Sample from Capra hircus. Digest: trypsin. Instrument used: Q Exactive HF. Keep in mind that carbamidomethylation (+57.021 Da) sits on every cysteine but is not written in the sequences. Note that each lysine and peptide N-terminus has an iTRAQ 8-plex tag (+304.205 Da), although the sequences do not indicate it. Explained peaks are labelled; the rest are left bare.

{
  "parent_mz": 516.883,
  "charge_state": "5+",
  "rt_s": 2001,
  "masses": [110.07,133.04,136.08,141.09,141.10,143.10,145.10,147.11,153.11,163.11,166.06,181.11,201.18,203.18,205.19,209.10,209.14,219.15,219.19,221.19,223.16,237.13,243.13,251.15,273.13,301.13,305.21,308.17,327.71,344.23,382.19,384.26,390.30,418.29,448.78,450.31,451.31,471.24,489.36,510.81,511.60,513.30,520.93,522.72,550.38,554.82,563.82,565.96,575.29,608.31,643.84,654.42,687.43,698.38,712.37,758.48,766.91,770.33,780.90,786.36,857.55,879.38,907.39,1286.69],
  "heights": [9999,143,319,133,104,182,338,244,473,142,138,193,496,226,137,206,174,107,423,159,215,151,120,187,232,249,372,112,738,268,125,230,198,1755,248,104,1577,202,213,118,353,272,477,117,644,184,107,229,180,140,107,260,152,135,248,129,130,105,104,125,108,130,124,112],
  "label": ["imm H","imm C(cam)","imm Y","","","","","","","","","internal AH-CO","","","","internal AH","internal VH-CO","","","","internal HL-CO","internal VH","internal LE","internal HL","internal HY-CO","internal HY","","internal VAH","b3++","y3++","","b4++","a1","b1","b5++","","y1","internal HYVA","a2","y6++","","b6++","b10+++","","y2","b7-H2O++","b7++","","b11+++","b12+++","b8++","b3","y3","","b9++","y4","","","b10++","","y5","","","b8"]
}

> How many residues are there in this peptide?
It has 16 residues.

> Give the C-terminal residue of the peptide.
K, lysine.

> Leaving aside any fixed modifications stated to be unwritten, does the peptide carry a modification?
None to report.

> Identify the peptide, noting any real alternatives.
LVHLEETCHHYVAHVK
Certainty: 99%
Alternatives: none close